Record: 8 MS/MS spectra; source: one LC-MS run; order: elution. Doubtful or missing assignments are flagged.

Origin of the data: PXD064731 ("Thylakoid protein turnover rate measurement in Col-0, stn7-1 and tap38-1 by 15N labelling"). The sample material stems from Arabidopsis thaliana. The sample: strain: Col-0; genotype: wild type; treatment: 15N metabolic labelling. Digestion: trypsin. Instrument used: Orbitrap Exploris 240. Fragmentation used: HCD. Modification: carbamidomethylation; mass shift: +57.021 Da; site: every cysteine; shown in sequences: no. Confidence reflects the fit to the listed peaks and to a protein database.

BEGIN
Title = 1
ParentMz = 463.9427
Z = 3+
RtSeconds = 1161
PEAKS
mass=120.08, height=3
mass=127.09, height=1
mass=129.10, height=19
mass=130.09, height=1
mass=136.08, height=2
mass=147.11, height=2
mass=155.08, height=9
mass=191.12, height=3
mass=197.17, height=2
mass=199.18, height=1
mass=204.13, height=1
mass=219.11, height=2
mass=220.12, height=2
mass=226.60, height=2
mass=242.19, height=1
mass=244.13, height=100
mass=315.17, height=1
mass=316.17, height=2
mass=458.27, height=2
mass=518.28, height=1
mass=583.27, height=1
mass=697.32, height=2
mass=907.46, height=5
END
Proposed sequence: KLLKPLNSEYGK, very likely
Peak annotations: y1 147.11, y2 204.13, y5 583.27, y6 697.32, y8 907.46, y9++ 518.28, b2 242.19, y1-H2O 129.10, y1-NH3 130.09, parent-NH3+++ 458.27, imm(Y) 136.08

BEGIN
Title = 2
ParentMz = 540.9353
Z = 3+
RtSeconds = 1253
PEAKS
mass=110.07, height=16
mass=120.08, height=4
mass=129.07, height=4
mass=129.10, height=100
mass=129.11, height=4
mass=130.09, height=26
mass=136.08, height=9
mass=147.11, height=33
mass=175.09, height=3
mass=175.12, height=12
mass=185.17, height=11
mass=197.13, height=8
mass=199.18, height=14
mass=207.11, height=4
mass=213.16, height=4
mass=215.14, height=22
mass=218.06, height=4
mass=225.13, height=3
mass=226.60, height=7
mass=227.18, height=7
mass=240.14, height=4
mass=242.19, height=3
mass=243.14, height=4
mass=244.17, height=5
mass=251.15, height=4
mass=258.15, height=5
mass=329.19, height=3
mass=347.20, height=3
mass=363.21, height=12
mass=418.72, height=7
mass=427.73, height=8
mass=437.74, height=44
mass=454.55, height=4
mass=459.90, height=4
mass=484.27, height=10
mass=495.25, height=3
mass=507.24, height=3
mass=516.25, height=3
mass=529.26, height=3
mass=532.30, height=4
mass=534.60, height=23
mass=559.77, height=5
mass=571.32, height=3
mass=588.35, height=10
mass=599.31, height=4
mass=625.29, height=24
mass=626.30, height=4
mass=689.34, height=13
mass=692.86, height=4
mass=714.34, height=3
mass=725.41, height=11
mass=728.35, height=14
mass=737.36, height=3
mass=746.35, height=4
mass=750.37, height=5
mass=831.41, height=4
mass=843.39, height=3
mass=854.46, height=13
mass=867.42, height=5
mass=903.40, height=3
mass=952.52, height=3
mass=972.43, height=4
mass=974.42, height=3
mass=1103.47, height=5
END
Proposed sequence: ELKMEDERIEAEK selected as M+1, near certain
Peak annotations: y1 147.11, y3 347.20, y7++ 437.74, y8++ 495.25, y9++ 559.77, y10++ 625.29, y11++ 689.34, y11+++ 459.90, b2 243.14, b6 746.35, b8++ 516.25, b12++ 737.36, y1-H2O 129.10, y1-NH3 130.09, y2-H2O 258.15, b2-H2O 225.13, b4-H2O 484.27, b8-H2O++ 507.24, b12-H2O++ 728.35, a2 215.14, parent-H2O+++ 534.60, internal-LK 242.19, imm(R) 129.11

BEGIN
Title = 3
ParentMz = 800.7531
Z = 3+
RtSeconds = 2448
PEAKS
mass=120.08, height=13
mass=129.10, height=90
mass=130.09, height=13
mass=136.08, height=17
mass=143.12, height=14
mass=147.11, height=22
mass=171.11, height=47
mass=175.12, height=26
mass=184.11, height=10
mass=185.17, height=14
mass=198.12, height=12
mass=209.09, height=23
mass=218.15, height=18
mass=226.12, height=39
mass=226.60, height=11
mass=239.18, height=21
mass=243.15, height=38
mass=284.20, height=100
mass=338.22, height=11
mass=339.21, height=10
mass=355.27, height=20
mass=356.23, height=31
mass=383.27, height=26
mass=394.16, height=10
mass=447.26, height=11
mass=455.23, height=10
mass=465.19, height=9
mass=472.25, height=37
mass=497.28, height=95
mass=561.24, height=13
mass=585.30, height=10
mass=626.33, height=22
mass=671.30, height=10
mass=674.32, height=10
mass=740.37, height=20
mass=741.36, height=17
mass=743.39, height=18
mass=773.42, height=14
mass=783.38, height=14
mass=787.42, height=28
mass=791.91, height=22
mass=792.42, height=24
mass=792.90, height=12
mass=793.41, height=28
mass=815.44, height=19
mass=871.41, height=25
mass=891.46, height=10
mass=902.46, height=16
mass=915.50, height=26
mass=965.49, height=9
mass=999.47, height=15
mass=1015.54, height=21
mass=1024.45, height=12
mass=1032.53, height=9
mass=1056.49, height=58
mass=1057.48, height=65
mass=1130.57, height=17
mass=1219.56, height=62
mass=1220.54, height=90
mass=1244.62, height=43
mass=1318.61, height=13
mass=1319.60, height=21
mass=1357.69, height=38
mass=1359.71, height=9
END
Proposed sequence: RW[+31.9898]ADIIKPGSVNTDPVFPNNK, long shot
Peak annotations: y1 147.11, y4 472.25, y7 815.44, y11 1244.62, b4 561.24, b5 674.32, b6 787.42, b7 915.50, b14++ 793.41, b16++ 891.46, y1-H2O 129.10, y1-NH3 130.09, y2-H2O 243.15, y4-NH3 455.23, imm(F) 120.08

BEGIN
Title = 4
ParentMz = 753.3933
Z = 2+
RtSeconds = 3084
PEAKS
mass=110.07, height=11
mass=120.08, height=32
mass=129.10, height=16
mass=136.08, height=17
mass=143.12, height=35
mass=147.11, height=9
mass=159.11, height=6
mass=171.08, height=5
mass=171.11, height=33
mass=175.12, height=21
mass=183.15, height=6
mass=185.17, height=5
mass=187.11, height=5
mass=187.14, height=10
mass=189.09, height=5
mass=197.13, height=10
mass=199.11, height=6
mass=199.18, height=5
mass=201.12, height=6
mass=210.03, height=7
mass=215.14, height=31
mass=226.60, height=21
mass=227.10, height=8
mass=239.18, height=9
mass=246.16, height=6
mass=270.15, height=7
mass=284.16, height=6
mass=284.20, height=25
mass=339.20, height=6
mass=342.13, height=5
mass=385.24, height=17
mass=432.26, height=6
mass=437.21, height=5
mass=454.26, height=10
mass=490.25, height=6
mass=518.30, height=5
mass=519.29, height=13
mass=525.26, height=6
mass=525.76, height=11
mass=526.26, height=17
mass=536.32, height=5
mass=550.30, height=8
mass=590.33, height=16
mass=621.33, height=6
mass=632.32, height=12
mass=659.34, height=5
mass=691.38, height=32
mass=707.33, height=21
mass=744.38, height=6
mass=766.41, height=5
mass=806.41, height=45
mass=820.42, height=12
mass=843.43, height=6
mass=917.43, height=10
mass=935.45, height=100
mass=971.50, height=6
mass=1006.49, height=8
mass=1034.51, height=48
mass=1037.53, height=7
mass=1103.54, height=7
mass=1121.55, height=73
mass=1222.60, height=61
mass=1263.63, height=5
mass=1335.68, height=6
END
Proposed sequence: GLLTSVQ[+0.9840]DTASSVAR, near certain
Peak annotations: y1 175.12, y2 246.16, y4 432.26, y5 519.29, y6 590.33, y7 691.38, y8 806.41, y9 935.45, y10 1034.51, y11 1121.55, y12 1222.60, y13 1335.68, b2 171.11, b3 284.20, b4 385.24, y9-H2O 917.43, y11-H2O 1103.54, y13-H2O++ 659.34, b5-H2O 454.26, a2 143.12, parent-H2O++ 744.38, internal-SV-CO 159.11, internal-TS-H2O 171.08, internal-SV 187.11, internal-LT-CO 187.14, internal-TS 189.09, internal-LT-H2O 197.13, internal-LT 215.14

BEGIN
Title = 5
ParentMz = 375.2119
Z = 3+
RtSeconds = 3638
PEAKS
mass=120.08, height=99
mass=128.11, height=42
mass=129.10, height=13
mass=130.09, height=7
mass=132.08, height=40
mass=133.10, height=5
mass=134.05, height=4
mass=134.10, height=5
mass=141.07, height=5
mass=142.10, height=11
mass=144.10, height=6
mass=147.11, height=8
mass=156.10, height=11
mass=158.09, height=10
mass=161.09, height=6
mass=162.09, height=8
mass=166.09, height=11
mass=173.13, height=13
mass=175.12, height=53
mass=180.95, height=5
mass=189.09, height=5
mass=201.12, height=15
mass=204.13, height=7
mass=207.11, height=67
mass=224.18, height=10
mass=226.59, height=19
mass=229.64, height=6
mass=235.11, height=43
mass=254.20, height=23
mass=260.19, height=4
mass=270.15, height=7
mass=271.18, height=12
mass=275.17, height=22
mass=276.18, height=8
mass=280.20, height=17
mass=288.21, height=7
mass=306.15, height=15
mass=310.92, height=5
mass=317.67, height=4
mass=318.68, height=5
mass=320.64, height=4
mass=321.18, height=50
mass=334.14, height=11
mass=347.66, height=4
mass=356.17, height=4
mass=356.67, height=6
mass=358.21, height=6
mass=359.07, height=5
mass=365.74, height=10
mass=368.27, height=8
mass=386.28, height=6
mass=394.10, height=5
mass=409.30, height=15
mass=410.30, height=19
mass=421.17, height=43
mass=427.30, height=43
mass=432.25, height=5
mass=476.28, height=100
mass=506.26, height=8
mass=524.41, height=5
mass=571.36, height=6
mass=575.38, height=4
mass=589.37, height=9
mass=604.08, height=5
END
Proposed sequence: SFADIITSIR selected as M+1, near certain
Peak annotations: y1 175.12, y2 288.21, y4 476.28, y5 589.37, b2 235.11, b3 306.15, b4 421.17, y1-NH3 158.09, y2-NH3 271.18, y3-NH3 358.21, y4-H2O++ 229.64, y5-H2O 571.36, a2 207.11, internal-TS-CO 161.09, internal-SI-CO 173.13, internal-TS 189.09, internal-SI 201.12, internal-FAD 334.14, imm(F) 120.08

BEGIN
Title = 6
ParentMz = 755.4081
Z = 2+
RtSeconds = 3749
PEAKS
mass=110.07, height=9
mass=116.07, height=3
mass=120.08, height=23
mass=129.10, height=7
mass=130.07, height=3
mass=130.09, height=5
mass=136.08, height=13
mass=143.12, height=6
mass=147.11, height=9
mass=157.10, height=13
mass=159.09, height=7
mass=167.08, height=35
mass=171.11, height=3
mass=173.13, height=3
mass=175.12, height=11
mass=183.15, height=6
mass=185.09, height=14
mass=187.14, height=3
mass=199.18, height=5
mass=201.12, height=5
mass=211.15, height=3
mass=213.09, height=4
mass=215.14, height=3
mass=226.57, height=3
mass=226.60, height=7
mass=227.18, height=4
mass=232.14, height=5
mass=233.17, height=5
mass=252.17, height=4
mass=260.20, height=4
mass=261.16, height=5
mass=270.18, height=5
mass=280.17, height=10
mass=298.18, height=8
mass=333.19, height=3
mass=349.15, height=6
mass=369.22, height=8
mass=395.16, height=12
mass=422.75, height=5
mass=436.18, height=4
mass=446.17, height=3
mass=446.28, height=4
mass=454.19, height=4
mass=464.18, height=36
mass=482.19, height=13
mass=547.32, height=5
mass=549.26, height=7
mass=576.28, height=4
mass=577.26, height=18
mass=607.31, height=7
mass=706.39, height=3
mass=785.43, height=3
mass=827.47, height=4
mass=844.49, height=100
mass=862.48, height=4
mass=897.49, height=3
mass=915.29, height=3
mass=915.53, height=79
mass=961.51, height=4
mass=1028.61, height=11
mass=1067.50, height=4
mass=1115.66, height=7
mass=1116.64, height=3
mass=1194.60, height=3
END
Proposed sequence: EGE[-18.0106]PSIAPSLTLTGR, toss-up; alternatively E[-18.0106]GEPSIAPSLTLTGR, toss-up; alternatively EGEPS[-18.0106]IAPSLTLTGR, long shot
The peaks do not settle the modification site.
Peak annotations for the first candidate: y1 175.12, y2 232.14, y3 333.19, y4 446.28, y5 547.32, y8 844.49, y8++ 422.75, y9 915.53, y10 1028.61, y11 1115.66, b4 395.16, b5 482.19, y8-NH3 827.47, b5-H2O 464.18, b6-H2O 577.26, a5 454.19, internal-PS-CO 157.10, internal-PS-H2O 167.08, internal-SI-CO 173.13, internal-PS 185.09, internal-LT-CO 187.14, internal-SI 201.12, internal-LT 215.14, internal-PSI-H2O 280.17, internal-PSI 298.18, internal-PSIA 369.22

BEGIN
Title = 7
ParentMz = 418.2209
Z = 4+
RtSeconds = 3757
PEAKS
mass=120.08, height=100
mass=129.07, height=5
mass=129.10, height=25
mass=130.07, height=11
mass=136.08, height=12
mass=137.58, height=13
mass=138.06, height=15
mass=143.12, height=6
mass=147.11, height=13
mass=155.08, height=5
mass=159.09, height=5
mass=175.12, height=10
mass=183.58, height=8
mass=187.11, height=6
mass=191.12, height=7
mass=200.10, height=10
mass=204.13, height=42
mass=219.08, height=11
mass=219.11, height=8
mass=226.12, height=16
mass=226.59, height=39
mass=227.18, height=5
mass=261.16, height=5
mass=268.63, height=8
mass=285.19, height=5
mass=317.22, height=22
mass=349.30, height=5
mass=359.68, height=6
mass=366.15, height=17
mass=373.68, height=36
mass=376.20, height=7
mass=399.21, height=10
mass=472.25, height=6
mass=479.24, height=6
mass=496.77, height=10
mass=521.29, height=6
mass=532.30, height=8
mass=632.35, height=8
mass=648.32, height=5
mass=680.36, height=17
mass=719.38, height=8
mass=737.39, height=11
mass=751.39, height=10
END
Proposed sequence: FAM[+15.9949]LGAAGAIAPEILGK with an aluminium ion in place of three protons (+23.958 Da) (unlocalised), very likely
Peak annotations: y1 147.11, y2 204.13, y3 317.22, y6 680.36, y7 751.39, y7++ 376.20, y10++ 496.77, y11++ 532.30, b2 219.11, b3 366.15, b4 479.24, y1-H2O 129.10, y2-NH3 187.11, a2 191.12, internal-GA 129.07, internal-GAA 200.10, internal-AM[+15.9949] 219.08, internal-IL 227.18, imm(F) 120.08

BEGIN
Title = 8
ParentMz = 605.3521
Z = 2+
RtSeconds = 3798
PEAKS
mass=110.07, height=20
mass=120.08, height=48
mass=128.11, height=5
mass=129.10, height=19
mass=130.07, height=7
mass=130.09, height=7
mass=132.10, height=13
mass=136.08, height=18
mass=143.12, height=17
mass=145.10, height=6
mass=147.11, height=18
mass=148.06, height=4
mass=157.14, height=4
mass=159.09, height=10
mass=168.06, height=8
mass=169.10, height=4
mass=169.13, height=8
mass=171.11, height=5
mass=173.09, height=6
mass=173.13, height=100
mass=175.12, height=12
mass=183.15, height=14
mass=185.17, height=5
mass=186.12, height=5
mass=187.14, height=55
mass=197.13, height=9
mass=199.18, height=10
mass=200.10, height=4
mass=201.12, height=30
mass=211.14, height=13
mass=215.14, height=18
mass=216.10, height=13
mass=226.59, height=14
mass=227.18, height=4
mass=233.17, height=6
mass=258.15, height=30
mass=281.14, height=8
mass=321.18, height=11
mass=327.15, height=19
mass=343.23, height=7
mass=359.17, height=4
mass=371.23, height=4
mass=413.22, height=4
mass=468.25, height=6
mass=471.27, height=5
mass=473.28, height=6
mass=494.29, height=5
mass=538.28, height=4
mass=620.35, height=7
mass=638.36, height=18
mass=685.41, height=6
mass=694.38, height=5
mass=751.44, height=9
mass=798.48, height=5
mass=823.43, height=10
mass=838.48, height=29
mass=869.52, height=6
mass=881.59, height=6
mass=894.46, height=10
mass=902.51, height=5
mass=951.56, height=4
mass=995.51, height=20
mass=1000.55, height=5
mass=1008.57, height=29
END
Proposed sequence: SLGLSLGLFSSK selected as M+1, near certain
Peak annotations: y1 147.11, y3 321.18, y4 468.25, y6 638.36, y7 751.44, y8 838.48, y9 951.56, y10 1008.57, b2 201.12, b3 258.15, b4 371.23, y1-H2O 129.10, y1-NH3 130.09, a2 173.13, a4 343.23, internal-LG-CO 143.12, internal-LG 171.11, imm(F) 120.08